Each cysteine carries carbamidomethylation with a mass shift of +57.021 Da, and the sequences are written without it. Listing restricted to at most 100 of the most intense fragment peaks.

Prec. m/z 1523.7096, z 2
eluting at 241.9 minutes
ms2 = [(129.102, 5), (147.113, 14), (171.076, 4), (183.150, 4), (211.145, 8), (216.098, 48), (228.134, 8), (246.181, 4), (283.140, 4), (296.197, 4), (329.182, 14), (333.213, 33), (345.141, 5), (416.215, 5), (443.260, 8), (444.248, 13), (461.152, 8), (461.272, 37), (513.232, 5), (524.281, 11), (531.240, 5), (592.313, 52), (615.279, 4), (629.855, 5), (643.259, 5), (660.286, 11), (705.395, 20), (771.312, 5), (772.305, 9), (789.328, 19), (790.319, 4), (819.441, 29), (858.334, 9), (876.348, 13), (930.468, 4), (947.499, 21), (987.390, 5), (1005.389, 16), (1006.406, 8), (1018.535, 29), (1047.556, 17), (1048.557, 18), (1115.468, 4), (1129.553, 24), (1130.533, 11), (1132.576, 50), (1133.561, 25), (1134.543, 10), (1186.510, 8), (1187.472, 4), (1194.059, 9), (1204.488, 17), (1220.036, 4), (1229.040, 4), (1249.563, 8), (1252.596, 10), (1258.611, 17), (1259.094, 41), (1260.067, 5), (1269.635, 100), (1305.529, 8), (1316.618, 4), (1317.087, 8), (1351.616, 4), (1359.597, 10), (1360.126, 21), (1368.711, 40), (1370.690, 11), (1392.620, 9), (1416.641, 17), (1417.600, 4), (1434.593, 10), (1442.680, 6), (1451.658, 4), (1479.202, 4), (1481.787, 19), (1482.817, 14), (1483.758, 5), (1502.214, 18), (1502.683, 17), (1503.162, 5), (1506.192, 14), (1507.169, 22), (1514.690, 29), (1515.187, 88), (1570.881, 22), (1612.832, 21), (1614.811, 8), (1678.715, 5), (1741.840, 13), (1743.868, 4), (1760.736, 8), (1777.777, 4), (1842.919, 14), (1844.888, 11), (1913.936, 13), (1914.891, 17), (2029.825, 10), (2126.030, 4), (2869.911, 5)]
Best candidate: TNISDEESEQATEMLVHNAQNLMQSVK
Match probability: 99%
PTMs: none | Calculated monoisotopic mass: 3045.4019 Da | Precursor error: +0.9 ppm | Matched intensity: 64% | Backbone bonds with an ion: 25 of 26 | Protein match: Vinculin (VCL, P18206) | Location: 1077-1103 | Measured neutral mass: 3045.405 Da | Order not fixed by the main ion series: T1-N2
Fragment annotation: [(129.102, "y1-18"), (147.113, "y1"), (216.098, "b2"), (228.134, "int NI"), (246.181, "y2"), (329.182, "b3"), (333.213, "y3"), (345.141, "int SEQ"), (416.215, "b4"), (443.260, "y4-18"), (444.248, "y4-17"), (461.152, "int SDEE"), (461.272, "y4"), (513.232, "b5-18"), (531.240, "b5"), (592.313, "y5"), (643.259, "b6-17"), (660.286, "b6"), (705.395, "y6"), (771.312, "b7-18"), (772.305, "b7-17"), (789.328, "b7"), (819.441, "y7"), (876.348, "b8"), (930.468, "y8-17"), (947.499, "y8"), (987.390, "b9-18"), (1005.389, "b9"), (1018.535, "y9"), (1129.553, "y20^2+"), (1132.576, "y10"), (1187.472, "b11-17"), (1194.059, "y21^2+"), (1204.488, "b11"), (1252.596, "y11-17"), (1269.635, "y11"), (1305.529, "b12"), (1368.711, "y12"), (1392.620, "b25-17^2+"), (1434.593, "b13"), (1481.787, "y13"), (1514.690, "precursor-18^2+"), (1515.187, "precursor-17^2+"), (1612.832, "y14"), (1678.715, "b15"), (1760.736, "b16-17"), (1777.777, "b16"), (1842.919, "y16"), (1913.936, "y17")]

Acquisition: organism=Homo sapiens. Experimental condition: material: cell line; strain: A2780CP70. Proteins were subjected to digestion with trypsin. Ion dissociation was performed by HCD.